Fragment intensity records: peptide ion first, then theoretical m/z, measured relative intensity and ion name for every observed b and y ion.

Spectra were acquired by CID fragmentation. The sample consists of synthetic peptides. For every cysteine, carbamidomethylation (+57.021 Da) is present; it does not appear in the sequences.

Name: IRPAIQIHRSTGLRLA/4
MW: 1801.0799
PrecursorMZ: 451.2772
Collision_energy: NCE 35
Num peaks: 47
180.124 1 y3(2+)
184.126 1 b3(2+)
203.139 1 y2
265.176 1 y5(2+)
270.192 4 b2
276.187 8 b5(2+)
310.527 1 b8(3+)
315.700 1 y6(2+)
337.533 7 y9(3+)
340.216 23 b6(2+)
359.216 3 y7(2+)
359.240 3 y3
362.561 4 b9(3+)
367.245 1 b3
375.228 9 y10(3+)
391.572 3 b10(3+)
396.758 7 b7(2+)
417.914 8 y11(3+)
425.254 5 b11(3+)
437.267 14 y8(2+)
438.282 39 b4
444.262 1 b12(3+)
455.609 1 y12(3+)
465.288 1 b8(2+)
472.324 2 y4
479.288 1 y13(3+)
481.956 2 b13(3+)
505.796 59 y9(2+)
511.639 6 y14(3+)
529.346 7 y5
533.990 3 b14(3+)
543.338 3 b9(2+)
551.366 25 b5
562.338 100 y10(2+)
563.673 15 y15(3+)
626.368 52 y11(2+)
630.393 3 y6
637.378 2 b11(2+)
665.889 1 b12(2+)
679.425 14 b6
682.910 2 y12(2+)
717.425 2 y7
718.428 2 y13(2+)
722.431 1 b13(2+)
792.509 2 b7
800.481 1 b14(2+)
1010.585 1 y9

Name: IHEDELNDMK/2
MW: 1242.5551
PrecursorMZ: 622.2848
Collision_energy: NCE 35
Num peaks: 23
251.150 46 b2
278.153 18 y2
310.657 1 y5(2+)
369.177 1 b6(2+)
375.179 1 y6(2+)
380.193 12 b3
393.180 3 y3
426.198 1 b7(2+)
483.712 1 b8(2+)
495.220 6 b4
497.213 1 y8(2+)
507.223 6 y4
549.232 2 b9(2+)
565.743 94 y9(2+)
624.262 1 b5
737.346 5 b6
749.350 8 y6
851.389 3 b7
864.377 22 y7
966.416 32 b8
993.419 100 y8
1097.457 8 b9
1130.478 1 y9

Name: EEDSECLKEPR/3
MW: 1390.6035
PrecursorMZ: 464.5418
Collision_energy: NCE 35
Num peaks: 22
175.119 2 y1
201.111 1 y3(2+)
259.092 1 b2
265.158 11 y4(2+)
272.172 17 y2
321.700 3 y5(2+)
374.119 1 b3
401.716 43 y6(2+)
461.151 1 b4
466.237 10 y7(2+)
496.205 1 b8(2+)
509.753 61 y8(2+)
529.309 1 y4
560.727 4 b9(2+)
567.266 100 y9(2+)
590.194 1 b5
609.253 1 b10(2+)
631.788 1 y10(2+)
642.393 4 y5
802.424 1 y6
863.309 1 b7
991.404 1 b8

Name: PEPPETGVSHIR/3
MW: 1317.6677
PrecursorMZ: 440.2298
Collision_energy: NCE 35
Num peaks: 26
175.119 3 y1
213.135 1 y3(2+)
227.103 16 b2
256.651 2 y4(2+)
288.203 1 y2
306.185 2 y5(2+)
324.155 1 b3
334.696 3 y6(2+)
385.219 7 y7(2+)
421.208 14 b4
425.262 6 y3
449.741 1 y8(2+)
498.267 5 y9(2+)
512.294 7 y4
516.243 1 b10(2+)
546.793 100 y10(2+)
550.251 25 b5
611.315 3 y11(2+)
611.362 3 y5
651.298 1 b6
668.384 2 y6
708.320 3 b7
769.432 1 y7
807.388 1 b8
898.474 1 y8
995.527 1 y9

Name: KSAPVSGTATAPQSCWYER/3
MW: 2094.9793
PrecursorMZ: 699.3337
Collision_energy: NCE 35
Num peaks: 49
216.134 1 b2
234.116 1 y3(2+)
242.150 1 b5(2+)
287.171 4 b3
304.162 3 y2
314.177 1 b7(2+)
327.156 1 y4(2+)
364.701 1 b8(2+)
384.224 2 b4
400.219 2 b9(2+)
407.171 3 y5(2+)
450.687 10 y6(2+)
450.743 10 b10(2+)
467.225 11 y3
483.293 5 b5
486.261 30 b11(2+)
534.788 5 b12(2+)
563.243 100 y8(2+)
570.325 3 b6
598.761 28 y9(2+)
598.817 28 b13(2+)
627.346 3 b7
642.333 9 b14(2+)
649.285 7 y10(2+)
653.304 11 y4
684.804 11 y11(2+)
722.348 3 b15(2+)
728.394 2 b8
735.328 1 y12(2+)
799.431 7 b9
807.354 8 y14(2+)
813.335 10 y5
815.388 10 b16(2+)
896.920 9 b17(2+)
900.367 24 y6
900.479 24 b10
905.415 5 y16(2+)
940.933 1 y17(2+)
961.441 11 b18(2+)
971.516 74 b11
1028.425 3 y7
1068.568 1 b12
1125.478 74 y8
1196.515 6 y9
1196.627 6 b13
1283.659 1 b14
1297.563 2 y10
1368.600 1 y11
1443.690 1 b15

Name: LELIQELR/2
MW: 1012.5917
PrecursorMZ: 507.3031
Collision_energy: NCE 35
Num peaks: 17
175.119 4 y1
243.134 50 b2
273.156 1 y4(2+)
288.203 10 y2
329.698 1 y5(2+)
356.218 28 b3
386.240 14 y6(2+)
417.246 15 y3
450.761 2 y7(2+)
469.302 21 b4
545.304 56 y4
597.361 6 b5
658.388 38 y5
726.403 6 b6
771.472 100 y6
839.487 5 b7
900.515 4 y7